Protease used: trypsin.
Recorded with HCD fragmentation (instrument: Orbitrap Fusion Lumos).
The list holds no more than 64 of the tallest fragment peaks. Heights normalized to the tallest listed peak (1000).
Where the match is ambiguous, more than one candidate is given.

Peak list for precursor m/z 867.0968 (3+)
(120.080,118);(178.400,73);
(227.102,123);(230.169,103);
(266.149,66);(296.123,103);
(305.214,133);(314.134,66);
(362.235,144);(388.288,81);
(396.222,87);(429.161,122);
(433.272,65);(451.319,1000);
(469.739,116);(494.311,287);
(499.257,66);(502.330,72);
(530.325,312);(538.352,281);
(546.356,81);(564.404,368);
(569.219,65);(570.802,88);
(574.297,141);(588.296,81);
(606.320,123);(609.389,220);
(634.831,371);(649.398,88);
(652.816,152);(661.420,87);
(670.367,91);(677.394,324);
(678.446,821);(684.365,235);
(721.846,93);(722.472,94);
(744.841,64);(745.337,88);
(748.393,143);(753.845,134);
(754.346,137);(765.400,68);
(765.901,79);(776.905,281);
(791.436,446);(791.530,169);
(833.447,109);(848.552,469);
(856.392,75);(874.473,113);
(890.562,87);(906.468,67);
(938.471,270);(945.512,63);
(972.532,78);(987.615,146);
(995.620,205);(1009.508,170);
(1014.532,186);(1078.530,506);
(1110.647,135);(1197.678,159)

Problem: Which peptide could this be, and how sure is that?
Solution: [+304.2071]-GPAFNM[+15.9949]AS[+79.9663]PESDFGINLK[+304.2071]
Posterior probability: 0.99
Close rivals: none found

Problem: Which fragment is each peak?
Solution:
451.319  y1
678.446  y3
1078.530  b8-H3PO4
848.552  y5
791.436  b5
564.404  y2
677.394  b4
530.325  b3
938.471  b6
995.620  y6
1009.508  b7
791.530  y4
1197.678  y8
362.235  b1
1110.647  y7
305.214  cleaved tag
227.102  int(PE)
429.161  int(PESD)
120.080  imm F
874.473  b6-CH4SO
296.123  int(PES-H2O)
649.398  a4
661.420  y3-NH3
502.330  a3
314.134  int(PES)
945.512  b7-CH4SO

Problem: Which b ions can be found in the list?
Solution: b1, b3, b4, b5, b6 and b7.

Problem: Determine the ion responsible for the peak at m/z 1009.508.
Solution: The signal at m/z 1009.508 is annotated b7: the first 7 residues (GPAFNMA), charge 1+.